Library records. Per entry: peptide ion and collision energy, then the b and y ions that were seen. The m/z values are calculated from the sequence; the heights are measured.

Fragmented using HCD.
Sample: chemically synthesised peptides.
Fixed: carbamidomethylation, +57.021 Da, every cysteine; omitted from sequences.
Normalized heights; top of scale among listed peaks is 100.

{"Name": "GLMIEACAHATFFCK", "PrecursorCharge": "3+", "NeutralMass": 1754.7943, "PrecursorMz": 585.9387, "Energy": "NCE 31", "mz": [671.289, 727.831, 606.768, 793.352, 307.143, 910.424, 171.113, 302.153, 773.365, 147.113, 702.328, 601.280, 454.212, 981.461, 571.250, 1212.529, 1141.492, 1341.571, 455.716, 491.234, 615.317], "intensity": [100, 92, 57, 44, 41, 33, 33, 29, 27, 23, 22, 17, 16, 15, 14, 14, 10, 8, 5, 3, 3], "ion": ["y11^2", "y12^2", "y10^2", "y13^2", "y2", "y7", "b2", "b3", "y6", "y1", "y5", "y4", "y3", "y8", "y9^2", "y10", "y9", "y11", "y7^2", "y8^2", "b6"]}

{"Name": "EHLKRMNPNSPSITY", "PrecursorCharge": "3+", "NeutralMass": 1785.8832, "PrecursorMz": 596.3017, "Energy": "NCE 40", "mz": [182.081, 267.109, 283.129, 380.193, 604.304, 909.472, 560.788, 1120.568, 696.346, 455.240, 652.830, 1207.600, 503.766, 664.389, 795.429], "intensity": [100, 61, 51, 20, 20, 19, 9, 7, 7, 6, 5, 4, 4, 3, 2], "ion": ["y1", "b2", "y2", "b3", "b10^2", "b7", "b9^2", "b9", "b12^2", "b7^2", "b11^2", "b10", "b8^2", "b5", "b6"]}

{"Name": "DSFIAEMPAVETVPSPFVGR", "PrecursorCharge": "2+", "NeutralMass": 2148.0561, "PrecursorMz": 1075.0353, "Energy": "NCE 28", "mz": [1355.732, 759.415, 663.298, 1088.573, 350.135, 463.219, 959.531, 175.119, 794.339, 534.256, 1187.642, 858.483, 743.890, 575.330, 232.140, 1486.772], "intensity": [100, 85, 31, 27, 23, 22, 22, 21, 18, 12, 12, 11, 10, 9, 8, 8], "ion": ["y13", "y7", "b6", "y10", "b3", "b4", "y9", "y1", "b7", "b5", "y11", "y8", "y14^2", "y5", "y2", "y14"]}

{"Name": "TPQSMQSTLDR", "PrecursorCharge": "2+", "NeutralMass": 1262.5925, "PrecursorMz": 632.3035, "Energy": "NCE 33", "mz": [937.441, 581.780, 1065.499, 591.310, 719.368, 850.409, 175.119, 199.108, 504.278, 414.198, 403.230, 290.146, 327.166, 533.253, 545.239, 1162.552, 425.708, 1089.488, 360.188, 760.329, 861.377], "intensity": [100, 97, 46, 42, 39, 37, 36, 23, 12, 12, 8, 8, 8, 6, 4, 3, 2, 1, 1, 1, 1], "ion": ["y8", "y10^2", "y9", "y5", "y6", "y7", "y1", "b2", "y4", "b4", "y3", "y2", "b3", "y9^2", "b5", "y10", "y7^2", "b10", "y6^2", "b7", "b8"]}

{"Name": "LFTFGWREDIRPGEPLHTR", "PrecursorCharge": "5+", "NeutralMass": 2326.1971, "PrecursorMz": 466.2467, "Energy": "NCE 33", "mz": [588.336, 606.983, 656.006, 689.689, 392.560, 413.226, 176.108, 207.116, 175.119, 623.362, 312.185, 276.167, 261.160, 906.479, 526.310, 601.306, 901.455, 453.743, 587.976, 711.370, 531.794, 710.371, 645.849], "intensity": [100, 73, 67, 44, 43, 35, 19, 15, 12, 12, 11, 11, 11, 8, 7, 6, 5, 5, 4, 4, 3, 2, 2], "ion": ["y10^2", "y15^3", "y16^3", "y17^3", "y10^3", "y3", "y4^3", "y3^2", "y1", "y5", "y5^2", "y2", "b2", "y8", "y4", "b15^3", "b15^2", "y8^2", "y14^3", "b11^2", "y9^2", "y12^2", "y11^2"]}

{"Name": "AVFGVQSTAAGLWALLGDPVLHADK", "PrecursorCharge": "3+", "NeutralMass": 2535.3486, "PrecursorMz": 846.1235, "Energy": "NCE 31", "mz": [779.441, 951.489, 1064.573, 375.203, 470.236, 171.113, 1248.695, 1177.658, 583.320, 1434.774, 894.468, 333.177, 1102.589, 1102.597, 474.271, 932.484, 147.113, 318.181, 1604.880, 968.020, 989.505, 390.224, 1032.050, 532.790, 838.462, 602.330, 262.140, 1675.917, 924.504, 682.388, 1110.095, 1547.858, 861.446, 717.891, 873.981, 1288.668, 1081.584, 689.362, 802.943, 1183.629, 1359.706], "intensity": [100, 96, 50, 46, 42, 41, 33, 30, 26, 24, 16, 15, 15, 15, 13, 13, 11, 10, 9, 9, 9, 8, 7, 7, 6, 6, 6, 6, 5, 5, 5, 4, 4, 4, 4, 3, 3, 3, 2, 2, 2], "ion": ["y7", "y9", "y10", "b4", "y4", "b2", "y12", "y11", "y5", "y13", "y8", "y3", "b12", "b22^2", "b5", "b10", "y1", "b3", "y15", "y19^2", "b11", "y7^2", "y20^2", "y10^2", "y16^2", "b6", "y2", "y16", "y18^2", "y6", "y22^2", "y14", "b9", "y13^2", "y17^2", "b13", "y21^2", "b7", "y15^2", "y23^2", "b14"]}

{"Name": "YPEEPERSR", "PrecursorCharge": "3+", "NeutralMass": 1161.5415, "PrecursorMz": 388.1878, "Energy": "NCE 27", "mz": [500.246, 451.720, 387.199, 322.677, 644.347, 209.630, 418.252, 175.119, 261.123, 262.151, 773.390, 902.433, 519.209, 390.166, 274.151, 547.295], "intensity": [100, 32, 13, 12, 2, 1, 1, 1, 1, 1, 1, 1, 1, 1, 1, 1], "ion": ["y8^2", "y7^2", "y6^2", "y5^2", "y5", "y3^2", "y3", "y1", "b2", "y2", "y6", "y7", "b4", "b3", "y4^2", "y4"]}

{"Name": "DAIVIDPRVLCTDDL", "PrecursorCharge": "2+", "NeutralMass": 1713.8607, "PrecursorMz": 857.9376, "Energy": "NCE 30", "mz": [1088.541, 300.155, 399.224, 187.071, 1316.651, 1203.567, 1415.720, 247.129, 1092.641, 623.234, 512.308, 132.102, 1252.672, 979.557, 463.203, 627.335, 880.489, 602.287, 991.488, 1468.746, 1353.719, 362.156, 1583.773, 736.318, 544.774], "intensity": [100, 77, 30, 17, 13, 12, 11, 7, 6, 3, 3, 3, 2, 2, 2, 2, 1, 1, 1, 1, 1, 1, 1, 1, 1], "ion": ["y9", "b3", "b4", "b2", "y11", "y10", "y12", "y2", "b10", "y5", "b5", "y1", "b11", "b9", "y4", "b6", "b8", "y10^2", "y8", "b13", "b12", "y3", "b14", "y6", "y9^2"]}

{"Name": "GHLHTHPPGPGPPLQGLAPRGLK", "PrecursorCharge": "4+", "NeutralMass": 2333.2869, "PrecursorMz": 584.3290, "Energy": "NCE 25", "mz": [551.326, 698.368, 544.773, 683.337, 714.076, 790.908, 811.515, 676.381, 570.372, 470.290, 195.088, 395.869, 641.409, 527.608, 308.172, 593.299, 730.068, 777.959, 565.302, 147.113, 508.600, 406.261, 428.220, 826.486, 847.450, 621.332, 467.736, 546.278, 390.699, 321.208, 342.172], "intensity": [100, 44, 43, 40, 31, 26, 21, 18, 18, 18, 17, 15, 14, 11, 11, 10, 9, 9, 9, 8, 8, 8, 7, 7, 7, 7, 7, 6, 6, 5, 5], "ion": ["y17^3", "b14^2", "b11^2", "b6", "y21^3", "b16^2", "y8", "y20^3", "y5", "y9^2", "b2", "b12^3", "y6", "b16^3", "b3", "b12^2", "b22^3", "y16^2", "b17^3", "y1", "b15^3", "y8^2", "b13^3", "y17^2", "b17^2", "b19^3", "b9^2", "b5", "b7^2", "y6^2", "b6^2"]}